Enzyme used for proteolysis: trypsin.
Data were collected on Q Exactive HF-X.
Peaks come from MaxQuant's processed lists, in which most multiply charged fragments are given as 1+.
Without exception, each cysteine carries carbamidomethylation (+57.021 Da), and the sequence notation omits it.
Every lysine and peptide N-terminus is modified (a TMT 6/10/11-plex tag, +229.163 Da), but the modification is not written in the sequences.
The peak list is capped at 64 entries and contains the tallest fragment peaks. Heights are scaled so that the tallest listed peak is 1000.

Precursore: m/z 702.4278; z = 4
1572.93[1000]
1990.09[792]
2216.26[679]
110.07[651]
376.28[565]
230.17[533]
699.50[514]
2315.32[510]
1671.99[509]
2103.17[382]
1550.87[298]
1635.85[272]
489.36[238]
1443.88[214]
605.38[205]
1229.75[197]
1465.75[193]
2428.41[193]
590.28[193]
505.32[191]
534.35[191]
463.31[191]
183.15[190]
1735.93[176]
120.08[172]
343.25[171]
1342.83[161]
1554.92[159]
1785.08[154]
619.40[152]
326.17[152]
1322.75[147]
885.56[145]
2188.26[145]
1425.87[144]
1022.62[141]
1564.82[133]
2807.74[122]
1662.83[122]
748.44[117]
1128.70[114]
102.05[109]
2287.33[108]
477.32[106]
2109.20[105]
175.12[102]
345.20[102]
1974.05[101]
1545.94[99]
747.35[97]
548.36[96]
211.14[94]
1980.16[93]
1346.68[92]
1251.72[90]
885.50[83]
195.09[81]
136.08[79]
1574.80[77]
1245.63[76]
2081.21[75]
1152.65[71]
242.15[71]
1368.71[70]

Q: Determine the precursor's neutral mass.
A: The value is 2805.682 Da, the product of (m/z − 1.00728) and 4.

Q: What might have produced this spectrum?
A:
* LIKEGETITEVIHGEPIIK, 99%

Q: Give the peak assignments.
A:
ion	m/z
imm. E	102.05
imm. H	110.07
whole tag	230.17
b1	343.25
y1	376.28
b4-NH3²⁺	463.31
y2	489.36
y4	699.50
y6	885.56
y7	1022.62
b6	1128.70
b7	1229.75
b8	1342.83
b9-H2O	1425.87
b9	1443.88
b10-H2O	1554.92
b10	1572.93
b11	1671.99
b12	1785.08

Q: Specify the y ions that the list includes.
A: y1, y2, y4, y6 and y7.

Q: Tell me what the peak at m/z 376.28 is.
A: What appears at m/z 376.28 is y1, namely the last residue (K), charge 1+.